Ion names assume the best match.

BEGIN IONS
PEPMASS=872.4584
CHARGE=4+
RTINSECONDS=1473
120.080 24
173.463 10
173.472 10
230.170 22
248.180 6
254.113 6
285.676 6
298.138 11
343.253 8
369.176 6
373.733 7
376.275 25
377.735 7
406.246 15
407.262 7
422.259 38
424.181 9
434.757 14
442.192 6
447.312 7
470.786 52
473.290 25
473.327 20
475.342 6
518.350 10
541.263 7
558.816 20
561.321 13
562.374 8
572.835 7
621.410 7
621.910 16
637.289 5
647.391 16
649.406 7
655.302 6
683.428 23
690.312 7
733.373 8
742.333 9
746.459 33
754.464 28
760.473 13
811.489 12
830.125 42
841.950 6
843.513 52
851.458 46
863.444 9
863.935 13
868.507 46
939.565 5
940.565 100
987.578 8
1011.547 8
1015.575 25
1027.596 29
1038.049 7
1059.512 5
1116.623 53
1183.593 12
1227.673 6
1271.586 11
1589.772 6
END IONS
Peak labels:
376.275 → y1 +K(tmt)
475.342 → y2 +V
562.374 → y3 +S
649.406 → y4 +S
746.459 → y5 +P
373.733 → y5++
843.513 → y6 +P
422.259 → y6++
940.565 → y7 +P
470.786 → y7++
1027.596 → y8 +S
473.290 → b3 +(tmt)-AAT
683.428 → b5 +PL
754.464 → b6 +A
811.489 → b7 +G
868.507 → b8 +G
1015.575 → b9 +F
1116.623 → b10 +T
987.578 → a9
298.138 → internal PAE
369.176 → internal PAEA
120.080 → imm(F)
230.170 → tag ion
Candidates:
  (tmt)-AATPLAGGFTPSSSTVMPAEAGTQSPPPSSVK(tmt) (prob. 0.90)
Mods: a TMT 6/10/11-plex tag on the N-terminus and a TMT 6/10/11-plex tag on K32
Chemical formula: C147[13C]8H250N36[15N]2O50S
Precursor mass error: -2.1 ppm
Matched intensity: 59%
Backbone bonds with an ion: 15 of 31
From protein: Uncharacterized protein (CTHT_0028760, G0S7T6)
Observed mass: 3485.804 Da

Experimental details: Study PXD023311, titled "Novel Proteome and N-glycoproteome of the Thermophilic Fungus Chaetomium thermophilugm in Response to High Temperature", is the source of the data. Source species: Thermochaetoides thermophila. The sample: strain: CGMCC 3.17990; material: mycelium; medium: CCM medium; time: 3 days growth; temperature: 30, 50 and 55 °C mixed in one TMT set; fraction: 12. The proteins had been digested by trypsin. Recorded with HCD fragmentation (instrument: Q Exactive Plus).